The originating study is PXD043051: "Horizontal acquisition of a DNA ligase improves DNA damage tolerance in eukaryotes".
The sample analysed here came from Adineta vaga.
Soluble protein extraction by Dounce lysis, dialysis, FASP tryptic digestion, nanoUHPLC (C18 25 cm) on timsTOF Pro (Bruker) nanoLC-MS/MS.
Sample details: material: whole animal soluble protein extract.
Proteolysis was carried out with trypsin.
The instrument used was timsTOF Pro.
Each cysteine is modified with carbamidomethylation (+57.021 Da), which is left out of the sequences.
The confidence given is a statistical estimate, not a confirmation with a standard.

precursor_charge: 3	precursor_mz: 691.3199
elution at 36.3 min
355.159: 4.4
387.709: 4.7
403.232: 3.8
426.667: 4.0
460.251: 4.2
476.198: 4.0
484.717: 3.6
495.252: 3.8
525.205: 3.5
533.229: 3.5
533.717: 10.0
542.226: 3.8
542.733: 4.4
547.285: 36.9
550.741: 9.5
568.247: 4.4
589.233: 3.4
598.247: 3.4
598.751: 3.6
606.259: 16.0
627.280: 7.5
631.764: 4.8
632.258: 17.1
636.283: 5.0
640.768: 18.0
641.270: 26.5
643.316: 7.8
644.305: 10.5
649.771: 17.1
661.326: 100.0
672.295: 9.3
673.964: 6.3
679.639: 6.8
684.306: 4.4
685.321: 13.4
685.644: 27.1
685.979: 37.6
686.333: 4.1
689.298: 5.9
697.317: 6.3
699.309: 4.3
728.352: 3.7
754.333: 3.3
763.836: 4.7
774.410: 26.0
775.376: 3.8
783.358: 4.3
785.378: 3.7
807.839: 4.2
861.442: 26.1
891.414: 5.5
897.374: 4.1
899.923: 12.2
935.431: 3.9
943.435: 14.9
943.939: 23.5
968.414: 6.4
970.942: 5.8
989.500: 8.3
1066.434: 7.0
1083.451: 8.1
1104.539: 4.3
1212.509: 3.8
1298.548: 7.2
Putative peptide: WSNTQHDVDQSINSGLDR (99%)
Modifications: none | Chemical formula: C85H130N28O33 | Calculated monoisotopic mass: 2070.9355 Da | Mass error: +1.1 ppm | Explained intensity: 79% | Bond coverage: 12 of 17
Peak assignments:
387.71	y7^2+
403.23	y3
426.67	b7-NH3^2+
460.25	y4
476.20	b8-NH3^2+
484.72	b8^2+
495.25	y9^2+
533.23	b9-H2O^2+
533.72	b9-NH3^2+
542.23	b9^2+
542.73	b9^2+ M+1
547.29	y5
606.26	b10^2+
640.77	b11-H2O^2+
641.27	b11-NH3^2+
643.32	y6-H2O
644.31	y6-NH3
649.77	b11^2+
661.33	y6
685.32	prec-H2O^3+
685.64	prec-NH3^3+
685.98	prec-NH3^3+ M+1
697.32	b12-H2O^2+
728.35	y13^2+
754.33	b6
774.41	y7
783.36	y14-H2O^2+
861.44	y8
891.41	y16-NH3^2+
899.92	y16^2+
943.44	y17^2+
943.94	y17^2+ M+1
968.41	b8
989.50	y9
1066.43	b9-NH3
1083.45	b9
1104.54	y10
1298.55	b11